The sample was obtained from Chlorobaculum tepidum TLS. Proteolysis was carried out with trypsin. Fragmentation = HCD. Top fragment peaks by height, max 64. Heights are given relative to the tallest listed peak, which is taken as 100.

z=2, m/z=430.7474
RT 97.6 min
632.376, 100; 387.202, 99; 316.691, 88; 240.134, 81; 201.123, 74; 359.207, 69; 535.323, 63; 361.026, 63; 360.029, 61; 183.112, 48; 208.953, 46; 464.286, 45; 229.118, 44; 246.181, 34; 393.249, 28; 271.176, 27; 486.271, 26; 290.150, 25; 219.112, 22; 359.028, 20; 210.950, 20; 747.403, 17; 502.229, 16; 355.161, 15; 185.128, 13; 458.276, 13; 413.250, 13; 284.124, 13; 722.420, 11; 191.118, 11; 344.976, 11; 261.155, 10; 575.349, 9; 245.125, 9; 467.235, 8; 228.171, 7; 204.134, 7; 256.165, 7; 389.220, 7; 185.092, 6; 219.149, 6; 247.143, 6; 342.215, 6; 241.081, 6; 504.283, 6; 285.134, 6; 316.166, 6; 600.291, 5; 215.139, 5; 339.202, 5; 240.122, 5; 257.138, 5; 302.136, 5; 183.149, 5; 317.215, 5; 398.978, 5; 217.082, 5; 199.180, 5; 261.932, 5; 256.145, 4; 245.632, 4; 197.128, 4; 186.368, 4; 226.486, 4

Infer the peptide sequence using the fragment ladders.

The precursor appears at m/z 430.7474 with charge 2+; its neutral mass is 859.480 Da.

y ladder from the C-terminus, baseline water + proton = 19.018:
y2 246.181: +227.163 = a gap that fits K + V (order open)
y3 393.249: +147.068 = F
y4 464.286: +71.037 = A
y5 535.323: +71.037 = A
y6 632.376: +97.053 = P
y7 747.403: +115.027 = D
From the end of the y ladder to the whole peptide (MH+): 113.08 = L/I

These steps get as far as LDPAAF(227.163 Da), leaving the gaps open. Leu and Ile weigh the same, so both are written L.

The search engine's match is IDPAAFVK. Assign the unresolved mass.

227.163 Da is VK, whose residues add up to 227.163.
Calculated mass 859.480 Da; observed 859.480 Da.

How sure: 0.99
Assigned peaks:
m/z 201.123: a2
m/z 228.171: y2-18
m/z 229.118: b2
m/z 240.134: int. PAA
m/z 246.181: y2
m/z 284.124: int. DPA
m/z 290.150: int. AAF
m/z 316.691: y6(2+)
m/z 355.161: int. DPAA
m/z 387.202: int. PAAF
m/z 389.220: int. AAFV
m/z 393.249: y3
m/z 464.286: y4
m/z 486.271: int. PAAFV
m/z 535.323: y5
m/z 632.376: y6
m/z 747.403: y7